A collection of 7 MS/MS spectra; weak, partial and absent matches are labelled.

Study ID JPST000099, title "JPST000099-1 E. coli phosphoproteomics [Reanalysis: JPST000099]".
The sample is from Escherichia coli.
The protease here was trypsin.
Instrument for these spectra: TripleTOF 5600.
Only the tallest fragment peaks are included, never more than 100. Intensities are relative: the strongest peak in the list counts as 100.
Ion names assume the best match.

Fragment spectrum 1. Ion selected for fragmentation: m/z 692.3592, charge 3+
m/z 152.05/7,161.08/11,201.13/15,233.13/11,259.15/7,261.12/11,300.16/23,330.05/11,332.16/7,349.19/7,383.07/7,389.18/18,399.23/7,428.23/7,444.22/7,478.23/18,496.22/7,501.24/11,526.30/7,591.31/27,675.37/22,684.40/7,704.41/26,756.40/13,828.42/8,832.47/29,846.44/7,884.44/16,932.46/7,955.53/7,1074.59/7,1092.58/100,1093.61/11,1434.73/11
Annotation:
y4	478.23
y5 +L	591.31
y6 +L	704.41
y7 +Q	832.47
y9 +PY	1092.58
y13	1434.73
b3 +DIA	300.16
b4 +V	399.23
b7 +LED	756.40
b9 +AG	884.44
y3-NH3	332.16
a2	201.13
int PYQ	389.18
Potential peptides:
- DIAVLEDAGVPYQLLESSR	0.90
Calculated monoisotopic mass: 2074.0582 Da; Backbone bonds with an ion: 10 of 18; From protein: D-amino acid dehydrogenase (dadA, P0A6J7); Observed mass: 2074.056 Da

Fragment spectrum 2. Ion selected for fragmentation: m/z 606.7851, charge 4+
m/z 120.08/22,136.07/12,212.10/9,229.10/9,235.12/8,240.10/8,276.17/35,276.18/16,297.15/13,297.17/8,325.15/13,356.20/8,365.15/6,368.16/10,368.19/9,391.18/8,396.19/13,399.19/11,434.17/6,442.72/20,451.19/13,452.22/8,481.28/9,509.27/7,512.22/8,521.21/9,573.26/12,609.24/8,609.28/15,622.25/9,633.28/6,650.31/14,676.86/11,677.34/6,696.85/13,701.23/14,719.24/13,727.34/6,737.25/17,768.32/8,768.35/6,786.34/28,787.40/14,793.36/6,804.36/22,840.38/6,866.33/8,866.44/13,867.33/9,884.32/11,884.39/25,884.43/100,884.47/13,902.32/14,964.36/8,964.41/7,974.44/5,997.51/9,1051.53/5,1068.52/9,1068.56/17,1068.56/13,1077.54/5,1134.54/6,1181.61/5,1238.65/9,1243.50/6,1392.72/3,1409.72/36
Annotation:
y2 +TR	276.17
y5^2+ +TTD	297.15
y6 +G	650.31
y8 +PH	884.43
y8^2+	442.72
y9 +I	997.51
y10 +A	1068.56
y11 +I	1181.61
y12 +G	1238.65
y13^2+ +N	676.86
y14 +G	1409.72
b7	902.32
b11	1243.50
y6-NH3	633.28
y10-NH3	1051.53
y14-NH3	1392.72
y14-NH3^2+	696.85
b2-H2O	240.10
b3-H2O	368.16
b6-H2O	737.25
b7-H3PO4	804.36
b7-H2O	884.32
b9-H3PO4	974.44
int NGIA	356.20
Imm-F	120.08
Potential peptides:
- EQQTS(+79.97)TFLGNGIAIPHGTTDTR	0.55
- EQQT(+79.97)STFLGNGIAIPHGTTDTR	0.30
- EQQTST(+79.97)FLGNGIAIPHGTTDTR	0.10
From protein: Multiphosphoryl transfer protein (fruB, P69812); Observed mass: 2423.111 Da

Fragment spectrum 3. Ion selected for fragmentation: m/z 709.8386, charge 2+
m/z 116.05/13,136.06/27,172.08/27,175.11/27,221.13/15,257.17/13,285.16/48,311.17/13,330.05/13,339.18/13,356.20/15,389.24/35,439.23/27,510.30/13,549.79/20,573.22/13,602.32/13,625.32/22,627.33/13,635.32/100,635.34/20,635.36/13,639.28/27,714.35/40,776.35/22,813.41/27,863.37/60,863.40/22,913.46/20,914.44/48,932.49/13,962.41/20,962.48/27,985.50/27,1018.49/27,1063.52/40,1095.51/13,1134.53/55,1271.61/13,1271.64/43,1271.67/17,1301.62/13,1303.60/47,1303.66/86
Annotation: nothing assigned
Potential peptides: unidentified
Observed mass: 1417.663 Da

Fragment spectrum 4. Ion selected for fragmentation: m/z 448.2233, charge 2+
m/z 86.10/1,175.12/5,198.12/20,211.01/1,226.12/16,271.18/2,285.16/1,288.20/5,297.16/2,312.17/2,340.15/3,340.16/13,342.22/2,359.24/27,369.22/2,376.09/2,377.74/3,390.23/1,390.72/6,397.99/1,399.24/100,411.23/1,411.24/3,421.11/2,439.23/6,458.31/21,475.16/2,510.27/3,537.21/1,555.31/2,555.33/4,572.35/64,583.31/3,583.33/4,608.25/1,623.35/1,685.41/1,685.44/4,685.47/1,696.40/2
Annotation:
y1 +R	175.12
y2 +I	288.20
y3 +A	359.24
b5	537.21
b6 +A	608.25
y2-NH3	271.18
y3-NH3	342.22
b5-H3PO4	439.23
b6-H3PO4	510.27
b7-H3PO4	623.35
p-H3PO4^2+	399.24
Imm-L/I	86.10
Potential peptides:
- IS(+79.97)AGQAIR	0.30
Observed mass: 894.432 Da

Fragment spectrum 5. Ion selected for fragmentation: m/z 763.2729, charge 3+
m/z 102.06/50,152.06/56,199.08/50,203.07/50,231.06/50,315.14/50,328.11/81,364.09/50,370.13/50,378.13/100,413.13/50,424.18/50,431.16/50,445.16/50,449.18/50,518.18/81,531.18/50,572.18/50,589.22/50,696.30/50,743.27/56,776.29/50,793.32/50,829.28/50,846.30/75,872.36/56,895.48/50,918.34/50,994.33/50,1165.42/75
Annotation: nothing assigned
Potential peptides: no reliable match
Observed mass: 2286.797 Da

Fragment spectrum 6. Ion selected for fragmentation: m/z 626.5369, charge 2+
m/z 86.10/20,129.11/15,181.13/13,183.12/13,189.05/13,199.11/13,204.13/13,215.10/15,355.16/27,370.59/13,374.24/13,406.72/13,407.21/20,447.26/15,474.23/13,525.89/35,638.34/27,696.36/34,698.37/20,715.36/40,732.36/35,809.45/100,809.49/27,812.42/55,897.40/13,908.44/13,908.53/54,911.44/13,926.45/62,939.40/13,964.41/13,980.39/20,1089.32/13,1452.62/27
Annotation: nothing assigned
Potential peptides: unidentified
Observed mass: 1251.059 Da

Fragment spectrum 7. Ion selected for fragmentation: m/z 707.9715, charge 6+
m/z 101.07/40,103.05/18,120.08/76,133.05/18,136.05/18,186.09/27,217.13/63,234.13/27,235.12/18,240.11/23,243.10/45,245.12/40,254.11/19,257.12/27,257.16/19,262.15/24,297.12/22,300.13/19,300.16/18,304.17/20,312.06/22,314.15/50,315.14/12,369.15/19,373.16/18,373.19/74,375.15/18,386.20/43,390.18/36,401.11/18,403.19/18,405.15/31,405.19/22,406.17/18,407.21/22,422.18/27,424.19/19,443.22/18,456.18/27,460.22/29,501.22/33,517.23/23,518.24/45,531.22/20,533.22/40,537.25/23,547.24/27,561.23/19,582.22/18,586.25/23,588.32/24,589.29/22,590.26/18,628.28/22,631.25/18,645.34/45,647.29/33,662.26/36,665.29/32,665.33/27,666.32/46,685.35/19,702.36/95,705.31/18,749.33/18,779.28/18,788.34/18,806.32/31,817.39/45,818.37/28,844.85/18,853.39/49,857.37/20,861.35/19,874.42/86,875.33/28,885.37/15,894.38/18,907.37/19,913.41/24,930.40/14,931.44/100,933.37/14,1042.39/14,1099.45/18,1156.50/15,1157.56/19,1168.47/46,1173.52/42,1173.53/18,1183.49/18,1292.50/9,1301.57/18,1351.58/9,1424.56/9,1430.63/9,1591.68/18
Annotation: nothing assigned
Potential peptides: unknown
Observed mass: 4241.785 Da